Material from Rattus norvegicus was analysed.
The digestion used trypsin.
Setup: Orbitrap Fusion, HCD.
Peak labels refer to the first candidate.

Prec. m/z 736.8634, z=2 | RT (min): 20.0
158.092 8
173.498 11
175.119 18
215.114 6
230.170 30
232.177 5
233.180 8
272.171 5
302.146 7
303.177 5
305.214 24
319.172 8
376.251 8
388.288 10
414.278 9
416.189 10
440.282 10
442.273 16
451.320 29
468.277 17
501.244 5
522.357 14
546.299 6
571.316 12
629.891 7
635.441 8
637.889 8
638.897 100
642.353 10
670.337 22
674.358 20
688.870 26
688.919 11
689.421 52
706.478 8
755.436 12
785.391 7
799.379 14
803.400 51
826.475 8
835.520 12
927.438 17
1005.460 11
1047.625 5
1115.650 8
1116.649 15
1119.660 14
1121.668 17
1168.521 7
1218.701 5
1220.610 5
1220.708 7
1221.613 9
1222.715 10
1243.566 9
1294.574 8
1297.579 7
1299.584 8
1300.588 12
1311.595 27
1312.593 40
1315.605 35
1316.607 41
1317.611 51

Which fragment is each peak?
175.119	y1+ +R
319.172	y3+ +SG
546.299	y5+ +LN
674.358	y6+ +Q
803.400	y7+ +E
1005.460	y9+ +SD
468.277	b1+ +[TMTpro]-Y
670.337	b3+ +SD
799.379	b4+ +E
927.438	b5+ +Q
158.092	y1-NH3+
215.114	y2-NH3+
302.146	y3-NH3+
416.189	y4-NH3+
785.391	y7-H2O+
440.282	a1+
305.214	intact tag

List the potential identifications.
{"[TMTpro]-YSDEQLNSGR": 0.90}

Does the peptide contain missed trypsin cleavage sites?
No missed sites.

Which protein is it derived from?
Adenomatous polyposis coli protein (Apc, P70478), residues 1029 to 1038.

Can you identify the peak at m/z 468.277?
It is b1+ at m/z 468.277: the first residue (Y), charge 1+.

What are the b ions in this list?
b1, b3, b4 and b5.